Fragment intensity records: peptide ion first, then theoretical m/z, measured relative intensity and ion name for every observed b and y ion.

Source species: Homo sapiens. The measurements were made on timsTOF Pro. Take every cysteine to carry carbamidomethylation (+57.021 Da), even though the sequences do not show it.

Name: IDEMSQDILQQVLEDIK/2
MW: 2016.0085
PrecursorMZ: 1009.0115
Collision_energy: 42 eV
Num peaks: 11
358.16 78 b(3)
375.22 100 y(3)
504.27 54 y(4)
617.35 85 y(5)
716.42 81 y(6)
819.32 49 b(7)
932.40 56 b(8)
972.54 53 y(8)
1045.49 82 b(9)
1085.62 83 y(9)
1173.55 47 b(10)

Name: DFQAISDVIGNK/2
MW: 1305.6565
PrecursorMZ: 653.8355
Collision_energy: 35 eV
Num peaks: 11
263.10 79 b(2)
391.16 55 b(3)
431.26 85 y(4)
462.20 55 b(4)
645.36 85 y(6)
662.31 78 b(6)
732.39 100 y(7)
845.47 39 y(8)
876.41 50 b(8)
916.51 86 y(9)
1044.57 49 y(10)

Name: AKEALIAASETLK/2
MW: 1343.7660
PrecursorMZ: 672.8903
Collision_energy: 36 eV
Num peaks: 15
329.18 44 b(3)
400.22 100 b(4)
490.29 74 y(4)
513.30 31 b(5)
577.32 38 y(5)
626.39 42 b(6)
648.36 51 y(6)
697.42 47 b(7)
719.39 39 y(7)
768.46 72 b(8)
832.48 30 y(8)
945.56 33 y(9)
984.54 31 b(10)
1016.60 32 y(10)
1145.64 38 y(11)

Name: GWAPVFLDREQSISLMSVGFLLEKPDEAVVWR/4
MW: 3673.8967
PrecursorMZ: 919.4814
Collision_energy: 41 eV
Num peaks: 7
671.36 75 y(11)++
750.39 60 b(13)++
829.95 82 y(14)++
923.00 60 y(16)++
971.49 100 y(8)
1099.59 8 y(9)
1228.63 30 y(10)